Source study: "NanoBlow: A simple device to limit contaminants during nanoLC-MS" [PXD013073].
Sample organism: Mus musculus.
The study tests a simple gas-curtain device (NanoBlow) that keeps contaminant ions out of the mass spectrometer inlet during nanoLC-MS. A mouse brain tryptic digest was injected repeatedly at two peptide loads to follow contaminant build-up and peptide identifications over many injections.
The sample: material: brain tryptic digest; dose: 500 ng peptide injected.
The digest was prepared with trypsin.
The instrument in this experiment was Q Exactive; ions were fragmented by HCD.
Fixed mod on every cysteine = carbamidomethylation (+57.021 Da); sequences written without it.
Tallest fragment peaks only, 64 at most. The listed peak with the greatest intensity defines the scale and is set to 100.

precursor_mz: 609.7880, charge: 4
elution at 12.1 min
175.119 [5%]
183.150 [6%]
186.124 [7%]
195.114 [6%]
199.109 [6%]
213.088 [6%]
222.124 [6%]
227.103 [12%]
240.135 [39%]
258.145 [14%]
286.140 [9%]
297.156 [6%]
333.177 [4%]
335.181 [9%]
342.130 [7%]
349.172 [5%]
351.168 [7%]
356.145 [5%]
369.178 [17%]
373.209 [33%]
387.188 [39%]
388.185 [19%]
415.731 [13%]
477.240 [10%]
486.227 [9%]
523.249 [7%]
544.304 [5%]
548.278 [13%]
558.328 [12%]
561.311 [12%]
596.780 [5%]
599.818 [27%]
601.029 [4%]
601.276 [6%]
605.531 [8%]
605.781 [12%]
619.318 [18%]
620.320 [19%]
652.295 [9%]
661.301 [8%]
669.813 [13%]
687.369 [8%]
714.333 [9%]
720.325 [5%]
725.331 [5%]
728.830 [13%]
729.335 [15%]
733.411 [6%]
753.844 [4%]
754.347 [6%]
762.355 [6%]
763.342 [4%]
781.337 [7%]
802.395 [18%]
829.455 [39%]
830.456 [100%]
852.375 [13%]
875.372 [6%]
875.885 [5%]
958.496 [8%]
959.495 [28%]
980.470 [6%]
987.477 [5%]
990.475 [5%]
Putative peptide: [Gln->pyro-Glu]-QGKPEEEAKPDEQGQDEGKPEK
Probability correct: 0.99
Modifications: cyclisation to pyroglutamate on the N-terminus | Elemental formula: C101H158N28O42 | Calculated monoisotopic mass: 2435.1088 Da | Precursor mass error: +5.8 ppm | Share of listed intensity explained: 31% | Backbone bonds with an ion: 14 of 21 | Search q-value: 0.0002 | Observed mass: 2435.123 Da | Residues the ladder does not order: Q1-K3, P4-E5, P10-D11, G18-K19, P20-K22
Assignments: {"y2-H2O+": 258.145, "b3+": 297.156, "y6-H2O++": 335.181, "int PDE": 342.130, "int PEE": 356.145, "y3+": 373.209, "y13+++": 486.227, "b5+": 523.249, "y5+": 558.328, "b11++": 596.780, "precursor-NH3++++": 605.531, "precursor-NH3++++ isotope": 605.781, "b6+": 652.295, "b12++": 661.301, "y6+": 687.369, "y13-NH3++": 720.325, "b13++": 725.331, "y13++": 728.830, "y13++ isotope": 729.335, "b14++": 753.844, "b14++ isotope": 754.347, "b7+": 781.337, "y7+": 802.395, "b8+": 852.375, "b9+": 980.470, "y9+": 987.477}
Probably co-isolated: EKEPIAASTNR/2 at m/z 608.32, with y1+ 175.119, b3+ 387.188, y4+ 477.240, y5+ 548.278, y6+ 619.318, y8+ 829.455, y9+ 958.496